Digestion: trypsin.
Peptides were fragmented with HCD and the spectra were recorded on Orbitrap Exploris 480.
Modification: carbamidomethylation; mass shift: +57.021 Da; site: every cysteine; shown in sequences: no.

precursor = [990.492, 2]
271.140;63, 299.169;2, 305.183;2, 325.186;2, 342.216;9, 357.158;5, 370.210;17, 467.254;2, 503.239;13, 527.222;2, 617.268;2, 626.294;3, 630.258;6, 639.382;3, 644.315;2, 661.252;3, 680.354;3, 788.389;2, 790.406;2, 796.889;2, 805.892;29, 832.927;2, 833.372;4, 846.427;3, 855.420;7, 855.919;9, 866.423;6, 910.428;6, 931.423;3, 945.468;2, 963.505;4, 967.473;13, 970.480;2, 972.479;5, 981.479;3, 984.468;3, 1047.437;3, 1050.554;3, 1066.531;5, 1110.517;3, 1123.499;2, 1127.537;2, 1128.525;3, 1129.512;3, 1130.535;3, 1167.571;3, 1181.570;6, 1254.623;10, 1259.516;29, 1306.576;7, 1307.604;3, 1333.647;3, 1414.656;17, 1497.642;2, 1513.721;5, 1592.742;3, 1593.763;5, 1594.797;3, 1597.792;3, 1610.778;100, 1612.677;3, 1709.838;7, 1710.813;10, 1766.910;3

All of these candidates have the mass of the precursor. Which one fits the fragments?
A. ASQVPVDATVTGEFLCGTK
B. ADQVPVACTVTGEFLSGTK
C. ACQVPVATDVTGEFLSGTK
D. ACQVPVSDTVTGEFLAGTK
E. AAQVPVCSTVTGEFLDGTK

It is E, AAQVPVCSTVTGEFLDGTK.

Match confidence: very strong
Identified fragments:
271.140 → b3
299.169 → internal AQV
305.183 → y3
325.186 → internal QVP
342.216 → a4
357.158 → internal PVC
370.210 → b4
467.254 → b5
680.354 → y6
796.889 → y15-H2O(2+)
805.892 → y15(2+)
846.427 → y16-H2O(2+)
855.420 → y16(2+)
855.919 → y16(2+) iso1
866.423 → y8
967.473 → y9
981.479 → p-H2O(2+)
1066.531 → y10
1167.571 → y11
1254.623 → y12
1414.656 → y13
1513.721 → y14
1592.742 → y15-H2O
1593.763 → y15-NH3
1610.778 → y15
1709.838 → y16